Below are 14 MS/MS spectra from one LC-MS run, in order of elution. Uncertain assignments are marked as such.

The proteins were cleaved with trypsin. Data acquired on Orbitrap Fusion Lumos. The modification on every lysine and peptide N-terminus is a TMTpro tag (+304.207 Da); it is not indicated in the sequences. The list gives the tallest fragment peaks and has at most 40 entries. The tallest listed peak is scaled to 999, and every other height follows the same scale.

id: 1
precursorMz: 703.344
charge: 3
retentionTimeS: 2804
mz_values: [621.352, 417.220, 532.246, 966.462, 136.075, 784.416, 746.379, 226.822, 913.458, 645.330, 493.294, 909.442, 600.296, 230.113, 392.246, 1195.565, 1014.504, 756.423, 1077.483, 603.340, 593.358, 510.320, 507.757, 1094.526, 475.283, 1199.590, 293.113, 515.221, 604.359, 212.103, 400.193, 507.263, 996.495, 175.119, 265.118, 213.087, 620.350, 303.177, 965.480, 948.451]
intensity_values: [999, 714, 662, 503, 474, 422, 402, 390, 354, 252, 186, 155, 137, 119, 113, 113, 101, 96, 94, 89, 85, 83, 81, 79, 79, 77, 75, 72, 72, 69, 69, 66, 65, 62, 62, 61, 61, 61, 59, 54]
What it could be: {"STQYETQGYTIN(deam)NAGR": "99%"}
Matched intensity: 86%; Backbone bonds with an ion: 14 of 15; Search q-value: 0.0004; Residues the ladder does not order: A14-G15
Interpreted peaks:
mz,ion
621.352,b3
417.220,y4
532.246,y5
966.462,y9
136.075,imm. Y
784.416,b4
746.379,y7
913.458,b5
645.330,y6
493.294,b2
909.442,y8
230.113,int TQ
392.246,b1
1195.565,y11
1014.504,b6
756.423,a4
603.340,b3-H2O
593.358,a3
1094.526,y10
475.283,b2-H2O
1199.590,b8
293.113,int YE
515.221,y5-NH3
212.103,int TQ-H2O
400.193,y4-NH3
996.495,b6-H2O
175.119,y1
265.118,int YT
303.177,y3
948.451,y9-H2O

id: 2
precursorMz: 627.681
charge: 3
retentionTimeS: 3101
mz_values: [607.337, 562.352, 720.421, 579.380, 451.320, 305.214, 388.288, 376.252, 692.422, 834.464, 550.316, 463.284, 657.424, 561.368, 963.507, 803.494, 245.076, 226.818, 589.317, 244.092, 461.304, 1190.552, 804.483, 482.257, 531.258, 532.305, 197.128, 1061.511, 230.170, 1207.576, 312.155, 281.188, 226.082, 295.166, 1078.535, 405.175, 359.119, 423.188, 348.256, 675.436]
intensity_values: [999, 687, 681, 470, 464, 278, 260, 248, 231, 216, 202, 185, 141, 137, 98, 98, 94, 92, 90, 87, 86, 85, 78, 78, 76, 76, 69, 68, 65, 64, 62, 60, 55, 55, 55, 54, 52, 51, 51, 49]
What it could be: unidentified

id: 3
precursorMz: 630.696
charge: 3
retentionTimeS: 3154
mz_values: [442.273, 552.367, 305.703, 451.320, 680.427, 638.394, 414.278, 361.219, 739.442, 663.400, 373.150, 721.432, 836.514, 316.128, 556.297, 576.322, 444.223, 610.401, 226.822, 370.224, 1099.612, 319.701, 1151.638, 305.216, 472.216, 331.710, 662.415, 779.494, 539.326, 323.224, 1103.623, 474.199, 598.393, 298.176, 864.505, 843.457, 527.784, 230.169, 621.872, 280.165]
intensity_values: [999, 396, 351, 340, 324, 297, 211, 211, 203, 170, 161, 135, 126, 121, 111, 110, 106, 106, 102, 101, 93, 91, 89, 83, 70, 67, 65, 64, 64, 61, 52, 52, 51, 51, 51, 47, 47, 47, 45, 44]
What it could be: {"HPVTPW(diox)GVQTK": "90%"}
Matched intensity: 83%; Backbone bonds with an ion: 9 of 10; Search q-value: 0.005; Residues the ladder does not order: P5-W6
Interpreted peaks:
mz,ion
442.273,b1
552.367,y2
451.320,y1
680.427,y3
638.394,b3
414.278,a1
361.219,b4-H2O²⁺
739.442,b4
663.400,y3-NH3
373.150,int PW(diox)G
721.432,b4-H2O
836.514,y5
316.128,int PW(diox)
556.297,b7²⁺
576.322,y7²⁺
610.401,a3
370.224,b4²⁺
319.701,b3²⁺
1151.638,y7
305.216,whole tag
472.216,int PW(diox)GV
331.710,y3-H2O²⁺
662.415,y3-H2O
779.494,y4
539.326,b2
474.199,int TPW(diox)G
298.176,int PVT
527.784,b6²⁺
280.165,int PVT-H2O

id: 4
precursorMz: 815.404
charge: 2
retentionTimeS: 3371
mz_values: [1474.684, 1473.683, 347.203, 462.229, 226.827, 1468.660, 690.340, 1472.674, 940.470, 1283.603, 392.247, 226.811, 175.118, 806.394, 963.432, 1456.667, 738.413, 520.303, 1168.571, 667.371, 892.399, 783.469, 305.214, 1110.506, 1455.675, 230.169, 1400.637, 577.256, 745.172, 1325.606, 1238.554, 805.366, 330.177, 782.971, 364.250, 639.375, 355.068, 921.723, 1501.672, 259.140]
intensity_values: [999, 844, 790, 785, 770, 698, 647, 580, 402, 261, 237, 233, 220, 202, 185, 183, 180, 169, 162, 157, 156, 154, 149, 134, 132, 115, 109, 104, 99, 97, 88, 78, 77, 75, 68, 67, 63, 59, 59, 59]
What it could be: {"SQFASDLDDATR": "99%"}
Matched intensity: 53%; Backbone bonds with an ion: 10 of 11; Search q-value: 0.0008; Specificity: one end was not made by the enzyme; Residues the ladder does not order: A10-T11
Interpreted peaks:
mz,ion
347.203,y3
462.229,y4
690.340,y6
940.470,b6
1283.603,b9
392.247,b1
175.118,y1
806.394,precursor-H2O²⁺
963.432,y9
1456.667,b11 iso1
738.413,b4
520.303,b2
1168.571,b8
667.371,b3
892.399,y8
305.214,whole tag
1110.506,y10
1455.675,b11
577.256,y5
1238.554,y11
805.366,y7
330.177,y3-NH3
364.250,a1
639.375,a3
259.140,y2-NH3

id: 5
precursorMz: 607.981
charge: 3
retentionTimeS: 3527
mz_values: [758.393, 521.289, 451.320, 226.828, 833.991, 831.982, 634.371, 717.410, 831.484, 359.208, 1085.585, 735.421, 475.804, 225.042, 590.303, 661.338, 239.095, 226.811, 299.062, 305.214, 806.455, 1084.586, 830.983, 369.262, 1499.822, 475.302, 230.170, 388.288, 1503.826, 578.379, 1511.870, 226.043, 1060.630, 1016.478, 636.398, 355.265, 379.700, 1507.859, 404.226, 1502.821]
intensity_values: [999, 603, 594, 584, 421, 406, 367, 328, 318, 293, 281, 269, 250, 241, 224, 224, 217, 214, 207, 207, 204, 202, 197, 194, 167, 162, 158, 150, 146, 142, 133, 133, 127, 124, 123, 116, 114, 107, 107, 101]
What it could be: {"TDLTAQ(deam)EPAWQTR": "90%"}
Matched intensity: 37%; Backbone bonds with an ion: 8 of 12; Residues the ladder does not order: T1-D2, Q6-E7, Q11-R13
Interpreted peaks:
mz,ion
758.393,y6
521.289,b2
634.371,b3
717.410,b4-H2O
735.421,b4
590.303,y4
661.338,y5
305.214,whole tag
806.455,b5
1016.478,y8
379.700,y6²⁺
404.226,y3

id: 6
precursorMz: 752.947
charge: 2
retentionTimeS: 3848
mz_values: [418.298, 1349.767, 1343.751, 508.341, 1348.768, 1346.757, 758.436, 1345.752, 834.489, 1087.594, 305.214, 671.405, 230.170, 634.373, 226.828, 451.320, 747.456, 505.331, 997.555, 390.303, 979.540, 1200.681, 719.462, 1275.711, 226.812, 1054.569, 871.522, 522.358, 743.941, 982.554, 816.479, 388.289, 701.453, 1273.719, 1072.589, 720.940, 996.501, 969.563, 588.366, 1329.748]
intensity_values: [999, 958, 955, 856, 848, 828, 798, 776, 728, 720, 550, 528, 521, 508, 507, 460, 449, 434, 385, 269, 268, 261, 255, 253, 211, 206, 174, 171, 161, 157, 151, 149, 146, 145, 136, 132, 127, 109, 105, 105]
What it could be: {"LST(fo)ISYGK": "85%", "something unlisted": "15%"}
Matched intensity: 56%; Backbone bonds with an ion: 7 of 7; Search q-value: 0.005; Source protein: Peptidoglycan-associated lipoprotein (pal, Q6MQ51); Residues the ladder does not order: none
Interpreted peaks:
mz,ion
418.298,b1
508.341,y2
758.436,y4
834.489,b5
1087.594,y7
305.214,whole tag
671.405,y3
634.373,b3
451.320,y1
747.456,b4
505.331,b2
997.555,b6
390.303,a1
979.540,b6-H2O
719.462,a4
1054.569,b7
871.522,y5
743.941,precursor-H2O²⁺
982.554,y6-H2O
816.479,b5-H2O
969.563,a6

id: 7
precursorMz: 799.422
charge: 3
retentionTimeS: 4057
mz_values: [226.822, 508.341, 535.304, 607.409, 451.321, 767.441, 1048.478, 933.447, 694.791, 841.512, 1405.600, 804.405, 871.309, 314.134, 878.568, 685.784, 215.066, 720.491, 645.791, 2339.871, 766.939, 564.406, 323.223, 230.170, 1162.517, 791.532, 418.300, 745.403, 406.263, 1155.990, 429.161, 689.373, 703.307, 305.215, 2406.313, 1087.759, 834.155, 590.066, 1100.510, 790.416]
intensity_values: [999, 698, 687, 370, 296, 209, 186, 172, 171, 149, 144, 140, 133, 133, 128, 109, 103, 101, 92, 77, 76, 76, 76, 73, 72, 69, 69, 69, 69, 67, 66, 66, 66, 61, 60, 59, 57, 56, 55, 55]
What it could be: {"TEPGDEN(deam)NQDISALVGK": "98%"}
Matched intensity: 51%; Backbone bonds with an ion: 14 of 16; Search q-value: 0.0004; Residues the ladder does not order: P3-G4, Q9-D10
Interpreted peaks:
mz,ion
508.341,y2
535.304,b2
607.409,y3
451.321,y1
1048.478,b7
933.447,b6
1405.600,b10
804.405,b5
878.568,y6
720.491,y4
1162.517,b8
791.532,y5
406.263,b1
689.373,b4
305.215,whole tag

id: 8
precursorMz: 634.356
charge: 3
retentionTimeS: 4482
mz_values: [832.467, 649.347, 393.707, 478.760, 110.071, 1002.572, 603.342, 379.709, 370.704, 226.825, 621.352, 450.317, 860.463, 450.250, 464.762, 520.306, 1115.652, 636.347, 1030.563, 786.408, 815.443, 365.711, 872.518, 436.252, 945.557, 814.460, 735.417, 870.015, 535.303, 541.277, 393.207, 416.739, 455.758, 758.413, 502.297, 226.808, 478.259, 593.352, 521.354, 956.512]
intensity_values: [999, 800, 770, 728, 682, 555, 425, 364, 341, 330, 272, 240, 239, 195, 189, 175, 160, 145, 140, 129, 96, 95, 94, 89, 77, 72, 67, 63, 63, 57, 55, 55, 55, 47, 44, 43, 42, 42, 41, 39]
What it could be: {"GGTT(fo)HLGLPVFNTVR": "60%", "something unlisted": "40%"}
Interpreted peaks:
mz,ion
832.467,y7
649.347,b4
393.707,b5²⁺
478.760,b7²⁺
110.071,imm. H
1002.572,y9
621.352,a4
450.250,b6²⁺
464.762,y8-NH3²⁺
520.306,b3
1115.652,y10
636.347,y5
786.408,b5
815.443,y7-NH3
945.557,y8
814.460,y7-H2O
735.417,y6
535.303,b8²⁺
416.739,y7²⁺
758.413,a5
502.297,b3-H2O
956.512,b7

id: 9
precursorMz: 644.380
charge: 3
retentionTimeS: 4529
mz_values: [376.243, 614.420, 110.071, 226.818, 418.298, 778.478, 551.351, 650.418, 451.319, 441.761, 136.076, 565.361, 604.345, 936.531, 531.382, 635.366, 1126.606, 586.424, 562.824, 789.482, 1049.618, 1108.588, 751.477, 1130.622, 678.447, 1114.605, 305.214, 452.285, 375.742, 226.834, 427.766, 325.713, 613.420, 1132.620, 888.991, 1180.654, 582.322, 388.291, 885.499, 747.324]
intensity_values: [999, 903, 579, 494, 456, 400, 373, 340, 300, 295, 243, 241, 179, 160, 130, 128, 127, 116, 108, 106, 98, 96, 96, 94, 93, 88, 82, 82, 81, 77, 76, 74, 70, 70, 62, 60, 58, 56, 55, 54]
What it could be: {"IPVHMIET(fo)INK": "90%"}
Matched intensity: 58%; Backbone bonds with an ion: 9 of 10; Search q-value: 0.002; Source protein: RNA polymerase sigma factor SigA (rpoD, Q6MR57); Residues the ladder does not order: P2-V3
Interpreted peaks:
mz,ion
376.243,b4²⁺
614.420,b3
110.071,imm. H
418.298,b1
451.319,y1
441.761,b5²⁺
565.361,y2
936.531,y5
586.424,a3
562.824,b7²⁺
789.482,y4-H2O
1049.618,y6
751.477,b4
678.447,y3
305.214,whole tag
1180.654,y7
582.322,y7-NH3²⁺

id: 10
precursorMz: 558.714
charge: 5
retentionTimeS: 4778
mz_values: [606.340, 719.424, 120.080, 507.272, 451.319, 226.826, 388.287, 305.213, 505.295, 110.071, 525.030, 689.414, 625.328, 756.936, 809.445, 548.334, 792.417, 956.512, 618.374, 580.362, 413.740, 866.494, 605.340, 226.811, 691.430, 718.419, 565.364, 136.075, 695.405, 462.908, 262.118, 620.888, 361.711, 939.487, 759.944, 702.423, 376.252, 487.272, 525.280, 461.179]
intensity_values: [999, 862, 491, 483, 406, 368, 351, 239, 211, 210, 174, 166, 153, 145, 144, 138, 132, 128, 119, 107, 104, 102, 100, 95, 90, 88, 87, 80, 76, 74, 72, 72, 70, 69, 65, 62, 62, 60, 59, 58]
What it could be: {"AQ(deam)IAHFFEHYKDLEK": "99%"}
Matched intensity: 53%; Backbone bonds with an ion: 11 of 14; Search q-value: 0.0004; Residues the ladder does not order: F7-E8, K11-L13
Interpreted peaks:
mz,ion
606.340,y9³⁺
120.080,imm. F
451.319,y1
305.213,whole tag
505.295,b2
110.071,imm. H
689.414,b4
625.328,b8²⁺
809.445,b5-NH3
548.334,int KD
956.512,b6-NH3
618.374,b3
580.362,y2
413.740,b5²⁺
136.075,imm. Y
462.908,b9³⁺
620.888,y5²⁺
702.423,y6²⁺
376.252,b1
487.272,b6²⁺

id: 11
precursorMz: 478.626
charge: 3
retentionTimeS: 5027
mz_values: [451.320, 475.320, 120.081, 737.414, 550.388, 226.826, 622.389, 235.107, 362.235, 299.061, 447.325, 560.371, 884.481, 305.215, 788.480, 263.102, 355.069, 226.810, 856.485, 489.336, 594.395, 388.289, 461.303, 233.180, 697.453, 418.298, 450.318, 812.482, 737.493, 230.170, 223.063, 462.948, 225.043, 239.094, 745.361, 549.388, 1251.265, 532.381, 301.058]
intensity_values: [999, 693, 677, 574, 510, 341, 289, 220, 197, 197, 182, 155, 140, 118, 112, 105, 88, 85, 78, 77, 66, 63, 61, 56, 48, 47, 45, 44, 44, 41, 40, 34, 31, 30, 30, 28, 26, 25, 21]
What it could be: {"GLFN(deam)FVK": "99%"}
Matched intensity: 75%; Backbone bonds with an ion: 6 of 6; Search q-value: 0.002; Residues the ladder does not order: none
Interpreted peaks:
mz,ion
451.320,y1
475.320,b2
120.081,imm. F
737.414,b4
550.388,y2
622.389,b3
235.107,int FN(deam)-CO
362.235,b1
447.325,a2
884.481,b5
305.215,whole tag
263.102,int FN(deam)
856.485,a5
594.395,a3
697.453,y3
812.482,y4
532.381,y2-H2O

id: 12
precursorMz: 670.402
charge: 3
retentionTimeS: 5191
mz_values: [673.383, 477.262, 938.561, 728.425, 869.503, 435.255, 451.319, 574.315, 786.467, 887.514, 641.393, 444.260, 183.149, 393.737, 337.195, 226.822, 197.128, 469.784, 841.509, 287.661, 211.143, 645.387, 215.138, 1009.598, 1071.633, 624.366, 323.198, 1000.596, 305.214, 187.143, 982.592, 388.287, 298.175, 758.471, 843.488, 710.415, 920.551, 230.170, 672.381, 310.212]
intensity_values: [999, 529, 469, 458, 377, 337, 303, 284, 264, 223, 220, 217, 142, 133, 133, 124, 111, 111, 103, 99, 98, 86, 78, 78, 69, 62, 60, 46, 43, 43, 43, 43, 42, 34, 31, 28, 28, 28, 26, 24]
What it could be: {"GDPVITIAPLSW(kyn)K": "90%"}
Matched intensity: 81%; Backbone bonds with an ion: 11 of 12; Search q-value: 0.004; Residues the ladder does not order: G1-D2
Interpreted peaks:
mz,ion
673.383,b4
477.262,b2
938.561,y5
728.425,y3
869.503,b6-H2O
451.319,y1
574.315,b3
786.467,b5
887.514,b6
641.393,y2
183.149,int PL-CO
197.128,int PV
469.784,y5²⁺
841.509,y4
211.143,int PL
645.387,a4
215.138,int IT
1009.598,y6
1071.633,b8
624.366,y2-NH3
1000.596,b7
305.214,whole tag
187.143,int IT-CO
982.592,b7-H2O
298.175,int PLS
758.471,a5
710.415,y3-H2O
920.551,y5-H2O
310.212,int PVI

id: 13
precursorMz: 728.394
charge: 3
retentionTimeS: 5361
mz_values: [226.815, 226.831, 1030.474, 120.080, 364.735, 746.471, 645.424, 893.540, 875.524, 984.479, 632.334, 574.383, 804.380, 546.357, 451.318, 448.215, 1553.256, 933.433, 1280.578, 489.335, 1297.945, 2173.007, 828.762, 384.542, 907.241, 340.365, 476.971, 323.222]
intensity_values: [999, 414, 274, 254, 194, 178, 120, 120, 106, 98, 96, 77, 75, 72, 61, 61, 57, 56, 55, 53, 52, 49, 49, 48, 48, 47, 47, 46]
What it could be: {"ALGVTFFLPEGDAIS(fo)ASR": "45%", "ALGVTFFLPEGDAISAS(fo)R": "45%"}
Interpreted peaks (first sequence):
mz,ion
1030.474,y10
120.080,imm. F
746.471,b5
645.424,b4
893.540,b6
875.524,b6-H2O
632.334,y6
804.380,y8
546.357,b3
448.215,y4
933.433,y9
489.335,b2

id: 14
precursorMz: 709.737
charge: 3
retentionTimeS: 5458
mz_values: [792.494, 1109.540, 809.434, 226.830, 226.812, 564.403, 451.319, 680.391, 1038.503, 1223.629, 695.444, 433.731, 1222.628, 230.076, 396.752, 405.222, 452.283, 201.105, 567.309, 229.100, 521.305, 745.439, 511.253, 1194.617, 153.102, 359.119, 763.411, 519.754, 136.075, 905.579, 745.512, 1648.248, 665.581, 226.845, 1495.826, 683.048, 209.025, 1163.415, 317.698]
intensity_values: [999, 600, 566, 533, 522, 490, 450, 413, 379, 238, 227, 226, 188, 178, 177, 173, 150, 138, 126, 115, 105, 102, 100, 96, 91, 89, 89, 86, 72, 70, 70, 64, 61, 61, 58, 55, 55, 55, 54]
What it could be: {"FS(fo)LEGGDALIPMLK": "90%"}
Matched intensity: 67%; Backbone bonds with an ion: 11 of 13; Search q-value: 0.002; Residues the ladder does not order: G5-D7
Interpreted peaks:
mz,ion
792.494,y4
1109.540,b8
809.434,b4
564.403,y2
451.319,y1
680.391,b3
1038.503,b7
1223.629,b9 iso1
695.444,y3
1222.628,b9
230.076,int GGD
396.752,y4²⁺
452.283,b1
201.105,int PM-CO
567.309,b2
229.100,int PM
359.119,int EGGD
905.579,y5